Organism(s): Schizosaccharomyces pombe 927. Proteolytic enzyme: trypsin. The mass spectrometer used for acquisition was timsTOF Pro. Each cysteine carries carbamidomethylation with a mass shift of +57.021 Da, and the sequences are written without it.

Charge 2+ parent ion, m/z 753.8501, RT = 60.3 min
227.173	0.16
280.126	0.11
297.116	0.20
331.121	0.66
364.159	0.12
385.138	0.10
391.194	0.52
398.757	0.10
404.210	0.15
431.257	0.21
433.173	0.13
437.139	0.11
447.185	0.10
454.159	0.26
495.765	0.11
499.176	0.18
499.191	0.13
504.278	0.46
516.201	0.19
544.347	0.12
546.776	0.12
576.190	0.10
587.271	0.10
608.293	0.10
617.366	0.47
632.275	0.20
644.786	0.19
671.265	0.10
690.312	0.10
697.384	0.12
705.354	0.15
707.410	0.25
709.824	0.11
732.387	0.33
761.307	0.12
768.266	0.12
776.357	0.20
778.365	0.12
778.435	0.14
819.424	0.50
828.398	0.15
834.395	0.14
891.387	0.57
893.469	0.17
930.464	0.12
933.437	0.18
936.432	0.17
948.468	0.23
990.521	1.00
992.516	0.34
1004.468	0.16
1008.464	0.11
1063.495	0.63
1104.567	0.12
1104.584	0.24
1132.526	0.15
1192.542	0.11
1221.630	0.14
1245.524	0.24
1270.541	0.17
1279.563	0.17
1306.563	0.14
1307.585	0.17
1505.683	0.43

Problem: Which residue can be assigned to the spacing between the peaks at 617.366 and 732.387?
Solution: Subtraction gives 115.021, which matches the residue mass of aspartate (D) (115.027).

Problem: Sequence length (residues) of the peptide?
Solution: Residues: 13.

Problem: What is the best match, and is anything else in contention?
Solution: SIDQDESDILSER - 99%

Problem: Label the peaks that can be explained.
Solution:
391.19,y3
504.28,y4
587.27,y10-H2O(2+)
617.37,y5
644.79,y11-H2O(2+)
732.39,y6
819.42,y7
930.46,y8-H2O
948.47,y8
1063.50,y9
1306.56,y11
Looks chimeric with: SNEANPDAYINGIK [z=2] - y5 544.35, y6 707.41, y8 893.47, y9 990.52, y10 1104.57